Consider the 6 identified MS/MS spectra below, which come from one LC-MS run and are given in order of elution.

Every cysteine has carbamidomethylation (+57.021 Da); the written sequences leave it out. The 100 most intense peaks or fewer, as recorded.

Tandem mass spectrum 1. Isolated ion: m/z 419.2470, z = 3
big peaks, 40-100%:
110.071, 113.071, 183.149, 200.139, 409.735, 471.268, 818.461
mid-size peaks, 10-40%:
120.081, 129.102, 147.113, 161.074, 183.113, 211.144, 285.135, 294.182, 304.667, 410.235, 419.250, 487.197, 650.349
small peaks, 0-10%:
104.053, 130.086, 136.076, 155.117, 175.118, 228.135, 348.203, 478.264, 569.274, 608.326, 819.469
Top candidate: NLPIPLHPGAAR (90%)
Peak annotations: [(200.139, "a2"), (409.735, "y8^2+"), (183.149, "internal-LP-28"), (110.071, "imm. H"), (471.268, "y5"), (818.461, "y8"), (304.667, "y6^2+"), (410.235, "y8^2+ iso1"), (211.144, "internal-LP"), (419.250, "p^3+"), (348.203, "internal-PLH"), (819.469, "y8 iso1"), (175.118, "y1"), (228.135, "b2"), (608.326, "y6")]

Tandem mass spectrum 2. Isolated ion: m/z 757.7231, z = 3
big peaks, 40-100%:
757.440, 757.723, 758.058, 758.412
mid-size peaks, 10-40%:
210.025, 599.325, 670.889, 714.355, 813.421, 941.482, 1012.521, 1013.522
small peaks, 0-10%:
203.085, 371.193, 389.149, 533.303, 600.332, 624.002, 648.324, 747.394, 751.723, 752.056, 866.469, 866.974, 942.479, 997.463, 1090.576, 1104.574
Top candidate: TSVDHGTALDLAGTGKVDTGSLR (90%)
Peak annotations: [(757.723, "p^3+"), (758.058, "p^3+ iso1"), (752.056, "p-17^3+"), (866.469, "y18^2+"), (866.974, "y18^2+ iso1"), (747.394, "y7"), (751.723, "p-18^3+"), (997.463, "b10"), (533.303, "y5"), (1090.576, "y11"), (648.324, "y6")]

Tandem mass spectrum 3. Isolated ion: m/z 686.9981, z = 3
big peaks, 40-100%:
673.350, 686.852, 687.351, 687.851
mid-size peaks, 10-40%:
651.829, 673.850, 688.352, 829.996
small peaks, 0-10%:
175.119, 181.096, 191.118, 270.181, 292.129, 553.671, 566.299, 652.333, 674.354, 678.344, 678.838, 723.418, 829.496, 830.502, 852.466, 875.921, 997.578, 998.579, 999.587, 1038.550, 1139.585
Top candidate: YQQNEAWTWEHQALVR (90%)
Peak annotations: [(1139.585, "y9"), (175.119, "y1"), (292.129, "b2"), (875.921, "y14-17^2+"), (1038.550, "y8"), (723.418, "y6"), (852.466, "y7")]

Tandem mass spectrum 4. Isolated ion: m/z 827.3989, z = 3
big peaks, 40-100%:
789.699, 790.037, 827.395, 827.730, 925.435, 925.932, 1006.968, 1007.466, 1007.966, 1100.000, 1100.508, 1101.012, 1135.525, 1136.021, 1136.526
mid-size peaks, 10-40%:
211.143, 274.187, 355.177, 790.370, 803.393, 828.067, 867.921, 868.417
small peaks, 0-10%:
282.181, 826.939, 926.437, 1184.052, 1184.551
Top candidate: IPAWYDEAGQVYVGRNEEEVR (90%)
Peak annotations: [(1006.968, "y17^2+"), (1007.466, "y17^2+ iso1"), (790.037, "y20^3+ iso1"), (1100.508, "y18^2+ iso1"), (1135.525, "y19^2+"), (1136.021, "y19^2+ iso1"), (1100.000, "y18^2+"), (789.699, "y20^3+"), (827.395, "p^3+"), (925.435, "y16^2+"), (827.730, "p^3+ iso1"), (925.932, "y16^2+ iso1"), (1007.966, "y17^2+ iso2"), (1136.526, "y19^2+ iso2"), (1101.012, "y18^2+ iso2"), (790.370, "y20^3+ iso2"), (867.921, "y15^2+"), (828.067, "p^3+ iso2"), (274.187, "y2"), (868.417, "y15^2+ iso1"), (211.143, "b2"), (355.177, "internal-PAW"), (1184.551, "y20^2+ iso1"), (1184.052, "y20^2+"), (926.437, "y16^2+ iso2"), (282.181, "b3")]

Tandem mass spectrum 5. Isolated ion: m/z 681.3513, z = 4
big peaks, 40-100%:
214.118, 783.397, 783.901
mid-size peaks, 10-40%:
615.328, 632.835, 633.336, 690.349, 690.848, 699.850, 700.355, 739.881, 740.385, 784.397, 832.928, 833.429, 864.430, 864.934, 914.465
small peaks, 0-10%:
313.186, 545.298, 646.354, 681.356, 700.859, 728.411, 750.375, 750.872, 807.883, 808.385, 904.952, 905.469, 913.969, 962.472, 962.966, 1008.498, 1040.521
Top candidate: GKLNMAIADGSVSVDGREIYTAEGLR (90%)
Peak annotations: [(783.397, "y14^2+"), (783.901, "y14^2+ iso1"), (632.835, "y11^2+"), (690.349, "y12^2+"), (784.397, "y14^2+ iso2"), (739.881, "y13^2+"), (633.336, "y11^2+ iso1"), (690.848, "y12^2+ iso1"), (914.465, "b9"), (832.928, "y15^2+"), (615.328, "b6"), (833.429, "y15^2+ iso1"), (740.385, "y13^2+ iso1"), (750.375, "b22^3+"), (904.952, "y17^2+"), (728.411, "b7"), (905.469, "y8-17"), (962.966, "y18^2+ iso1"), (1040.521, "b11-18"), (962.472, "y18^2+"), (646.354, "y6"), (545.298, "y5")]

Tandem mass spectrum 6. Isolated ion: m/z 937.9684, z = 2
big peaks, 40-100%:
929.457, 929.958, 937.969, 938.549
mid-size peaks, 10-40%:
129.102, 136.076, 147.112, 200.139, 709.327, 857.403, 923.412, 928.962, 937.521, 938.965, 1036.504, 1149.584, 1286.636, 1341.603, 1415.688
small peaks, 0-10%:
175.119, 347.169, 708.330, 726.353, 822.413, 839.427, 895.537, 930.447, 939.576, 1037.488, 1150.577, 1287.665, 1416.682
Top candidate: QAFIEHLISQMTEAEK (99%)
Peak annotations: [(929.457, "p-17^2+"), (929.958, "p-17^2+ iso1"), (937.969, "p^2+"), (928.962, "p-18^2+"), (1036.504, "y9"), (129.102, "y1-18"), (923.412, "y8"), (1149.584, "y10"), (1286.636, "y11"), (709.327, "b6-17"), (1415.688, "y12"), (147.112, "y1"), (839.427, "b7"), (822.413, "b7-17"), (347.169, "b3"), (708.330, "y6"), (1416.682, "y12 iso1"), (1150.577, "y10 iso1"), (726.353, "b6")]

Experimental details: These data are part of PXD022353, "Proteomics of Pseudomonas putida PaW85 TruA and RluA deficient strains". The sample is from Pseudomonas putida KT2440. The study asks how loss of the tRNA pseudouridine synthases TruA or RluA changes the proteome of Pseudomonas putida, in relation to an elevated mutation frequency. Wild-type, truA deletion and rluA deletion strains were grown in three independent cultures each to mid-log phase and compared by label-free whole-cell proteomics. Conditions of this sample: strain: PaW85 (KT2440 isogenic); material: whole cells; genotype: wild type; medium: M9 glucose + casamino acids; time: mid-log phase. The sample was digested using trypsin. Instrument for these spectra: LTQ Orbitrap XL.